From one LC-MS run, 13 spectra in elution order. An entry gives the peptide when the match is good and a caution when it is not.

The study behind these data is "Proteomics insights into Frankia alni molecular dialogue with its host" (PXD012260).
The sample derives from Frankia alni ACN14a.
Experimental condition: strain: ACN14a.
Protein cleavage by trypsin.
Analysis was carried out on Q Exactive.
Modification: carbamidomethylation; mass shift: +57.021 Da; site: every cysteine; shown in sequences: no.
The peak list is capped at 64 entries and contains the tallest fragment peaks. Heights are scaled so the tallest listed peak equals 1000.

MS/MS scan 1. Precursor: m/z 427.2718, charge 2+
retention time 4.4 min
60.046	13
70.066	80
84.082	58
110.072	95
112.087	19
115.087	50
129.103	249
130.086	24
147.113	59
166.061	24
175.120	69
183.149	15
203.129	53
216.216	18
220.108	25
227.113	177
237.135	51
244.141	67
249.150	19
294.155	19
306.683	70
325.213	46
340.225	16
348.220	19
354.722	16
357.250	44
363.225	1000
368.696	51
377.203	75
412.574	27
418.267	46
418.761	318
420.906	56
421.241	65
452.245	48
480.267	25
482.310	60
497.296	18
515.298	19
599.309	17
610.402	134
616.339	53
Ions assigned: none
What it could be: unassigned

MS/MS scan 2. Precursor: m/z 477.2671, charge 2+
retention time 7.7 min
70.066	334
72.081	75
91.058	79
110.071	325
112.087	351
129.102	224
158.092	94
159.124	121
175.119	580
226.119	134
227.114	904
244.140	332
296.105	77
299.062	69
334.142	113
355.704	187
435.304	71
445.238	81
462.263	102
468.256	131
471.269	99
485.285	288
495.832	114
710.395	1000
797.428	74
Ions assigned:
mz,ion
175.12,y1
485.29,y5
710.40,y7
355.70,y7²⁺
244.14,b2
158.09,y1-NH3
227.11,b2-NH3
468.26,precursor-H2O²⁺
226.12,int PQ
70.07,P immonium
72.08,V immonium
112.09,R-NH3 immonium
What it could be:
  SRPQPGVGR	medium

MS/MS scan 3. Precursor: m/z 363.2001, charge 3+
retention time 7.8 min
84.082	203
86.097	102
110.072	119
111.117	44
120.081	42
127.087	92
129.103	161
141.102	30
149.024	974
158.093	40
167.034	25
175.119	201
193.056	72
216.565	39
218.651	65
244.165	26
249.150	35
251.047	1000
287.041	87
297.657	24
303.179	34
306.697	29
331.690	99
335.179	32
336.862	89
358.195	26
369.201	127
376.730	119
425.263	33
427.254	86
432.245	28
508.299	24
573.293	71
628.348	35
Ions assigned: none
What it could be: unassigned

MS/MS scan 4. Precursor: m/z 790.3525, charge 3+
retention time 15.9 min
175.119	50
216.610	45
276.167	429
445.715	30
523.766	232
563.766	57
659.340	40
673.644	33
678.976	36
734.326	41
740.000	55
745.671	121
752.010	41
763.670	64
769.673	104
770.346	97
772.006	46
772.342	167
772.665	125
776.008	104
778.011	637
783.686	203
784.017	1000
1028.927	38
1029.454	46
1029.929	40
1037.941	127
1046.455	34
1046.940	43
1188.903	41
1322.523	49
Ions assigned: none
What it could be: not identified

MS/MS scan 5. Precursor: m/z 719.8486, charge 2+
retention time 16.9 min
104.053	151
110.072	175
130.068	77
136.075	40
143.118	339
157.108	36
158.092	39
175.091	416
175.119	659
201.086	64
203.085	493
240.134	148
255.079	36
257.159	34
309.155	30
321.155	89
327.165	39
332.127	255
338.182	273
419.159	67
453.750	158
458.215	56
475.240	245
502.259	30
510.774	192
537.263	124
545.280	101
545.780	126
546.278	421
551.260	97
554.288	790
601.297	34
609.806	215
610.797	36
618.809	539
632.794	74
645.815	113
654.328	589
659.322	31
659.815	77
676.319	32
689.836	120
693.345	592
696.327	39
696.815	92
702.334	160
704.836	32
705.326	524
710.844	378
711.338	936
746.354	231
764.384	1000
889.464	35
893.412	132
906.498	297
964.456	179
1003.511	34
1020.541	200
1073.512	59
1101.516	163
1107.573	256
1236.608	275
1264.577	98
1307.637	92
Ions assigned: none
What it could be: no peptide assigned

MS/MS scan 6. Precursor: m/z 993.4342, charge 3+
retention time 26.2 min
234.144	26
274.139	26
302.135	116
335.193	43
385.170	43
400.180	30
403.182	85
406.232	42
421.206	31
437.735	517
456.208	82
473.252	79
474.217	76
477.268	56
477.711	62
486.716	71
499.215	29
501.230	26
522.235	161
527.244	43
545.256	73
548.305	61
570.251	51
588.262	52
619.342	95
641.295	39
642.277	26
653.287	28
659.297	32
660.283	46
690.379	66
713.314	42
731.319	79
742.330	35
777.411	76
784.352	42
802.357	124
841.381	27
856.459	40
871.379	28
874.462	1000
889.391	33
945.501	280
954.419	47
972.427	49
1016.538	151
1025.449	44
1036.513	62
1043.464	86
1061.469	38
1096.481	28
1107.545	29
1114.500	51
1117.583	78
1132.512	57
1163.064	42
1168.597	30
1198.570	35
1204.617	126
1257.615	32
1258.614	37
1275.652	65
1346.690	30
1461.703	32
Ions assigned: none
What it could be: no reliable match

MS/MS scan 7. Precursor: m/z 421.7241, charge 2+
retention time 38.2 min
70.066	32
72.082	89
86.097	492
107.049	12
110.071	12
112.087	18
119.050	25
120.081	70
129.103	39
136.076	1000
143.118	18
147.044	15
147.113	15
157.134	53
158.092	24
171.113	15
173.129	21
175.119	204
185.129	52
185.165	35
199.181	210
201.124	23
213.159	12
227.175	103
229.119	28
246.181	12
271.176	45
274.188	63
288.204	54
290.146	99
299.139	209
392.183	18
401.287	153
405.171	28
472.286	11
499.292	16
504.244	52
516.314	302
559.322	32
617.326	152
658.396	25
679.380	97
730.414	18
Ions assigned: none
What it could be: not identified

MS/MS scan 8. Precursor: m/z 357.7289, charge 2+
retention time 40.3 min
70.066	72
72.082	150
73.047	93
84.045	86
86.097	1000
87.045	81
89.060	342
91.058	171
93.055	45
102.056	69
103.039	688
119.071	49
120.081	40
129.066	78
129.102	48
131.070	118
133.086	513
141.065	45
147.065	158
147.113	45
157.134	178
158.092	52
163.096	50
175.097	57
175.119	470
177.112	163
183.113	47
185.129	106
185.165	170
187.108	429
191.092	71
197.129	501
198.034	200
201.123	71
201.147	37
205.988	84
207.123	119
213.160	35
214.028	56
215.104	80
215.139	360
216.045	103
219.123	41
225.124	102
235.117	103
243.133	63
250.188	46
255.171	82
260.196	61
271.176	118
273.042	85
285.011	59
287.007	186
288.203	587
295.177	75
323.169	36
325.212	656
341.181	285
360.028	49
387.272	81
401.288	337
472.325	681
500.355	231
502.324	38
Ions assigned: none
What it could be: unassigned

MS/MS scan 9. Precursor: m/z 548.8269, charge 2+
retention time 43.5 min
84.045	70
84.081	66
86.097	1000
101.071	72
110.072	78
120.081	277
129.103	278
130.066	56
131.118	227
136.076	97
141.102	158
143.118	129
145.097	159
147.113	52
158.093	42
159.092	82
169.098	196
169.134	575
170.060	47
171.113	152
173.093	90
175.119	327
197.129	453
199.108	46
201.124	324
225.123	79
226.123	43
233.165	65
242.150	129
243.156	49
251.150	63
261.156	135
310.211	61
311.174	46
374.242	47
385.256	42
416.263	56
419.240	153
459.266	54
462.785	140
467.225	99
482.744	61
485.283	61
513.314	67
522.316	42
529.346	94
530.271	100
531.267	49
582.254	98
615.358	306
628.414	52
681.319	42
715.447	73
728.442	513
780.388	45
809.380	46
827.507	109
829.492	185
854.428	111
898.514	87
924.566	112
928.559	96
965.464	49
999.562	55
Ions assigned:
mz,ion
175.12,y1
416.26,y4
529.35,y5
628.41,y6
715.45,y7
829.49,y8
928.56,y9
513.31,y10²⁺
169.10,b2
158.09,y1-NH3
141.10,a2
242.15,int GLA
311.17,int PVN
86.10,L/I immonium
What it could be:
  APVNSVLGLAR	high
Elemental formula: C48H85N15O14

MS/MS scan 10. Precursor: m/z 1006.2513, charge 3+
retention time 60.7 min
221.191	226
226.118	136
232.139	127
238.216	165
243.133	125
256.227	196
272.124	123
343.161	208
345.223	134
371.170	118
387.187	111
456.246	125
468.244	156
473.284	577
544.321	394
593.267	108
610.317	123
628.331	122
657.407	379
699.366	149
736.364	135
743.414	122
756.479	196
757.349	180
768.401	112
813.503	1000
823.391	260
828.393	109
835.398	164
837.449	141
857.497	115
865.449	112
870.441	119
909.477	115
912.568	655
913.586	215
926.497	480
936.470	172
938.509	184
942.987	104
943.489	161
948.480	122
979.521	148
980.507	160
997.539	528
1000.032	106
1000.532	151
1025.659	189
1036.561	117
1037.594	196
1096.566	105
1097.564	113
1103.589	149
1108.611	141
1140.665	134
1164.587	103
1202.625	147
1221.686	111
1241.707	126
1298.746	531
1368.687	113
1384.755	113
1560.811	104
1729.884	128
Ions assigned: none
What it could be: no reliable match

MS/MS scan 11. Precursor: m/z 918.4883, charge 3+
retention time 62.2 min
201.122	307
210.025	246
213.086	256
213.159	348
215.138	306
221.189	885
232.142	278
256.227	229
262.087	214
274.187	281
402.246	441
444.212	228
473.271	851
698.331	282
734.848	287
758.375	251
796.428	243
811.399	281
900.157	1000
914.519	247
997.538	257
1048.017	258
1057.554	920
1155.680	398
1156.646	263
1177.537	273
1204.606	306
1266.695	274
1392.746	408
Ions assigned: none
What it could be: unassigned

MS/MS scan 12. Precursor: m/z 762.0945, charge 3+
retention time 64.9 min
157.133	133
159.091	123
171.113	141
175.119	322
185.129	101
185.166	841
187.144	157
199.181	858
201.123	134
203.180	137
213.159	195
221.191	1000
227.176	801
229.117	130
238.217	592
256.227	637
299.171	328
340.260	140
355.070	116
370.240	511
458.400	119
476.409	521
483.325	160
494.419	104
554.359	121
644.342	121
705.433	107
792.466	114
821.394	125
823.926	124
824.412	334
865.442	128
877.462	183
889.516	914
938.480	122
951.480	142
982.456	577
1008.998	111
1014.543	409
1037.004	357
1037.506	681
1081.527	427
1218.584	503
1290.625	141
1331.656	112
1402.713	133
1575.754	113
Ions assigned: none
What it could be: none found

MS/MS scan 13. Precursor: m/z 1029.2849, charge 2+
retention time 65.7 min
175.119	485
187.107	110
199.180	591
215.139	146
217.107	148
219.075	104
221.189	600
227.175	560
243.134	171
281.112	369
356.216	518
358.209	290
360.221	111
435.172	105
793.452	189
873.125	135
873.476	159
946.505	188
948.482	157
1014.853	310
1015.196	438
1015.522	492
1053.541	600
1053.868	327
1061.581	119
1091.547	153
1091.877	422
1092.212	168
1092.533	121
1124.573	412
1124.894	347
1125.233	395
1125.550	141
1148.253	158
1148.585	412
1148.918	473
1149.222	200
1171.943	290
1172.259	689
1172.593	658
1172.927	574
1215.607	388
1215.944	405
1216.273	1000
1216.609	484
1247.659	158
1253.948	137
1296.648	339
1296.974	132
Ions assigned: none
What it could be: no confident match